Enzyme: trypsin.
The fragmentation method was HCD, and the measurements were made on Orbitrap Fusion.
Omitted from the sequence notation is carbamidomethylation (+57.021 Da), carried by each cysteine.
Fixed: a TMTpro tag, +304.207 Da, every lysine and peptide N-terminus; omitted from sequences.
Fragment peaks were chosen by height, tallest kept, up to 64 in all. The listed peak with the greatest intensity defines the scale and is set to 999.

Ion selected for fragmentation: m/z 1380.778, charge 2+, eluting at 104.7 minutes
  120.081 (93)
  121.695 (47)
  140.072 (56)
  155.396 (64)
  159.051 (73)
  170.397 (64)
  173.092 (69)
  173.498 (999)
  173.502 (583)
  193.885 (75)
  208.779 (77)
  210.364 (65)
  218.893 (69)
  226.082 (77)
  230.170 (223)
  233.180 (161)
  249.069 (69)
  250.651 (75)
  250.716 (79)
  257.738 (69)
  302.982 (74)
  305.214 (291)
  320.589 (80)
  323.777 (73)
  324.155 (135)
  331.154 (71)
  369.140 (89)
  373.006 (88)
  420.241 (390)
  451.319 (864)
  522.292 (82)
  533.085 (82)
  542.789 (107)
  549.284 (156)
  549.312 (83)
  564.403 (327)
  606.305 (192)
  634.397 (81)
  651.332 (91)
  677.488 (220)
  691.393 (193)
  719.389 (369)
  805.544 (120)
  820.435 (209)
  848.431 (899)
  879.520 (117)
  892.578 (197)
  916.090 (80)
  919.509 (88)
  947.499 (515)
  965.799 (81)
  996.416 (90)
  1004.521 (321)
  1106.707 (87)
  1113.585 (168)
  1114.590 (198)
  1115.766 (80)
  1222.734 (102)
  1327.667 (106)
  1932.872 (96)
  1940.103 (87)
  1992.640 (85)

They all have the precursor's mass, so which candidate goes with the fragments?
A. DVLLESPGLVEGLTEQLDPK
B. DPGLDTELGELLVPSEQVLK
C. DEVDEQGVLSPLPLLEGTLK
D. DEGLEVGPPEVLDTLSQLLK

D. b and y ion matches: 2 for A, 3 for B, 4 for C and 14 for D.

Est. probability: 0.99
Peak identities:
y1: 451.319
y2: 564.403
y3: 677.488
y4: 805.544
y5: 892.578
y7: 1106.707
b1: 420.241
b2: 549.284
b3: 606.305
b4: 719.389
b5: 848.431
b6: 947.499
b7: 1004.521
b10: 1327.667
a4: 691.393
a5: 820.435
a6: 919.509
internal PPE: 324.155
internal PPEVLD: 651.332
cleaved tag: 305.214